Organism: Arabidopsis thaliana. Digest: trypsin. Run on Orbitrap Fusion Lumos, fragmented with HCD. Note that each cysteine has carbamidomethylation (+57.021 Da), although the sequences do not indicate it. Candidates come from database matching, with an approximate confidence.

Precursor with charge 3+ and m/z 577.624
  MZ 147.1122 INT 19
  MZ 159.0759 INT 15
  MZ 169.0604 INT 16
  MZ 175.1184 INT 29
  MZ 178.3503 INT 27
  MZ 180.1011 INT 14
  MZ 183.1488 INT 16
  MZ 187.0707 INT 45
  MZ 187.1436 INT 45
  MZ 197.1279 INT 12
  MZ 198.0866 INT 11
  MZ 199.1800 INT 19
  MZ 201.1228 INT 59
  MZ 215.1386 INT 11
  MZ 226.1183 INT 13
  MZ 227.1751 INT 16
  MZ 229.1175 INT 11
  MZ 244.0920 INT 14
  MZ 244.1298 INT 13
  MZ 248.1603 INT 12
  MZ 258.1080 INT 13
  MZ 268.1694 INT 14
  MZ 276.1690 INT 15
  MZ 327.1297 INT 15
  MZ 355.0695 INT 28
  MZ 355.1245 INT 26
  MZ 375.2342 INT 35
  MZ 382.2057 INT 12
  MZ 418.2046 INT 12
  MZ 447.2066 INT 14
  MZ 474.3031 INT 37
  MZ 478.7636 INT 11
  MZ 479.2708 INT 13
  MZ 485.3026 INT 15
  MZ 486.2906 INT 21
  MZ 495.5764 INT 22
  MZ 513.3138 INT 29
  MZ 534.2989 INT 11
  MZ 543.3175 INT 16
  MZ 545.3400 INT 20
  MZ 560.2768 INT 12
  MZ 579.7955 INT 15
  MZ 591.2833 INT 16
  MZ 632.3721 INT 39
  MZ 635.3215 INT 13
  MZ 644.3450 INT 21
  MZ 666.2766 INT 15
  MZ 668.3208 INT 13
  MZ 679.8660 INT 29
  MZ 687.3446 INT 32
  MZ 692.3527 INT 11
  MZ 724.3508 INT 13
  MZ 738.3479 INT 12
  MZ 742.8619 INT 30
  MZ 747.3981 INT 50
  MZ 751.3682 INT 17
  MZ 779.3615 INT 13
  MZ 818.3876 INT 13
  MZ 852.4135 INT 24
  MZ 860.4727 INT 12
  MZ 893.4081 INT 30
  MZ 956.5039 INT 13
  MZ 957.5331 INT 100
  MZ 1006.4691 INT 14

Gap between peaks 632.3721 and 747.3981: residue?
Here the gap is 115.0260, a match for aspartate (D) with its residue mass of 115.0269.

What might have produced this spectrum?
1. EGGEASDKPIDSAVLSR [high]

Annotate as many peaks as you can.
{"y1": 175.12, "y3": 375.23, "y4": 474.30, "y5": 545.34, "y6": 632.37, "y7": 747.40, "y9": 957.53, "y9^2": 479.27, "y10^2": 543.32, "y12^2": 644.35, "y13^2": 679.87, "b2": 187.07, "b3": 244.09, "b2-H2O": 169.06, "b4-H2O": 355.12, "a2": 159.08, "int(GEA)": 258.11}

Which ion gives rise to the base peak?
Identity of m/z 957.5331: y9 - the last 9 residues (PIDSAVLSR), charge 1+.

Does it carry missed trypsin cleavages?
There are none.